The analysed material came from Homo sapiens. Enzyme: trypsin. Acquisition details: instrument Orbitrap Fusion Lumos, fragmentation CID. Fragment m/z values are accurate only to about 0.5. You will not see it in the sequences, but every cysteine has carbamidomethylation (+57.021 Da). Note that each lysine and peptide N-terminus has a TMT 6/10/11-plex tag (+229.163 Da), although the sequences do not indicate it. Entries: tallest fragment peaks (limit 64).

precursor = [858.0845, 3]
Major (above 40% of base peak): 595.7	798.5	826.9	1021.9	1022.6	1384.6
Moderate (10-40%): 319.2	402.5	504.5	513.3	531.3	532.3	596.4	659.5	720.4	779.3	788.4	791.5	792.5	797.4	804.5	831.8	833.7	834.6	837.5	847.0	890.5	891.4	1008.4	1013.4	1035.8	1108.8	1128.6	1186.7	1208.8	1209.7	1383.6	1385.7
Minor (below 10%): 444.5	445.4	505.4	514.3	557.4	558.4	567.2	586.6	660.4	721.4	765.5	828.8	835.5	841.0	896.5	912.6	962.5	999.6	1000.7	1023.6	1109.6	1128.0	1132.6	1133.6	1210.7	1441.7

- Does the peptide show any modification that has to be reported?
  No reportable modification.

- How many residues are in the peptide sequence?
  It has 18 residues.

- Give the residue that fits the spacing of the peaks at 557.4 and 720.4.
  Delta = 163.0; match: tyrosine (Y) (residue mass 163.1).

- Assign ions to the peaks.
  319.2: y2 +HY, 531.3: y4 +PD, 1035.8: y6 +FK, 1132.6: y7 +P, 567.2: y7²⁺, 595.7: y8²⁺ +G, 1008.4: y15²⁺, 557.4: b3 +QAQ, 720.4: b4 +Y, 890.5: b6 +LG, 1383.6: b10, 1021.9: b14²⁺, 1128.0: b16²⁺ +PD, 513.3: y4-H2O, 999.6: y15-H2O²⁺, 532.3: y4 isotope, 721.4: b4 isotope

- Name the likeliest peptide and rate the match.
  {"QAQYLGMSCDGPFKPDHY": "99%"}

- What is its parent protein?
  Adenosylhomocysteinase (AHCY, P23526), residues 413 to 430.

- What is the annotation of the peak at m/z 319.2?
  The identity of the m/z 319.2 peak is y2: the last 2 residues (HY), charge 1+.

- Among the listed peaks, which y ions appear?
  y2, y4, y6, y7, y8 and y15.

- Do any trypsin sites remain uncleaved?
  Zero missed sites.